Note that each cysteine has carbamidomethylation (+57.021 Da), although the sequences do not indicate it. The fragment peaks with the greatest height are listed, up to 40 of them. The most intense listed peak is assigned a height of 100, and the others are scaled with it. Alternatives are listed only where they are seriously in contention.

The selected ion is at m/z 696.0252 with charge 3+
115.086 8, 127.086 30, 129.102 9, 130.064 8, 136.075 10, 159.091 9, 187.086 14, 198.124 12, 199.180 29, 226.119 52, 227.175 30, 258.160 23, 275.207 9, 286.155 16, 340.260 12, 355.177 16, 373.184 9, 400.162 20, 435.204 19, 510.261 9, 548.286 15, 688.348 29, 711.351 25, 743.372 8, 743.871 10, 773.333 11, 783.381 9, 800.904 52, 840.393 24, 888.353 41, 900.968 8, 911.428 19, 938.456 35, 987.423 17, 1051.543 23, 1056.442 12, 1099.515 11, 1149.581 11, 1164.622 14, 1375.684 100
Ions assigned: y2 275.207 | y10 1149.581 | y12 1375.684 | y12 2+ 688.348 | y14 2+ 800.904 | y16 2+ 900.968 | b2 286.155 | b3 373.184 | y1-H2O 129.102 | y13-H2O 2+ 743.372 | y13-NH3 2+ 743.871 | b3-H2O 355.177 | a2 258.160 | immonium W 159.091
Putative peptide: VWSLPQPETSTWLNGDKK (confidence 90%)
PTMs: none
Chemical formula: C95H144N24O29
Monoisotopic mass: 2085.0531 Da
Precursor mass error: +0.3 ppm
Intensity explained: 38%
Organism: Toxoplasma gondii
Observed mass: 2085.054 Da
Likely interfering peptide: DFHPFEDVSTAEYLCQK, 3+, precursor 695.98. Ions: b3 400.162 | y3 435.204 | y4 548.286 | y5 711.351 | y6 840.393 | b7 888.353 | y7 911.428 | b8 987.423 | y9 1099.515

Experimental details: Origin (species): Toxoplasma gondii ME49. The sample: strain: ME49; extract: in-gel tryptic digest. Protease used: trypsin. The data come from Orbitrap Eclipse.